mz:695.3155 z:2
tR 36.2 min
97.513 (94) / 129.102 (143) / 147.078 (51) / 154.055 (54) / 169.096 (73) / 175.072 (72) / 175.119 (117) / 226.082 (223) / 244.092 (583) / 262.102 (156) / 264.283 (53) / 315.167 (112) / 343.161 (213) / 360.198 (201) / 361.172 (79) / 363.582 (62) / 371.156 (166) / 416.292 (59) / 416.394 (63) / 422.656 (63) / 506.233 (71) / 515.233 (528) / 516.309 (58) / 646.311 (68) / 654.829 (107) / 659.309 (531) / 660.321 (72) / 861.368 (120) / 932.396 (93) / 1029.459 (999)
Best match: SSSVPASDPSDGQR
Posterior probability: 99%
Mods: none
Chemical formula: C54H88N18O25
Error: -0.3 ppm
Intensity explained: 77%
Backbone bonds with an ion: 8 of 13
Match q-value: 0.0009
Labelled peaks:
ion	m/z
a(2)	147.078
PA internal	169.096
b(2)	175.072
y(1)	175.119
b(3)-H2O	244.092
b(3)	262.102
b(4)-H2O	343.161
y(3)	360.198
b(4)	361.172
PASD internal	371.156
y(10)-H2O(2+)	506.233
y(10)(2+)	515.233
y(6)	659.309
y(8)	861.368
y(9)	932.396
y(10)	1029.459

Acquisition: The study's record names Homo sapiens and Mus musculus. Digest: trypsin. What were the spectra measured on? Q Exactive.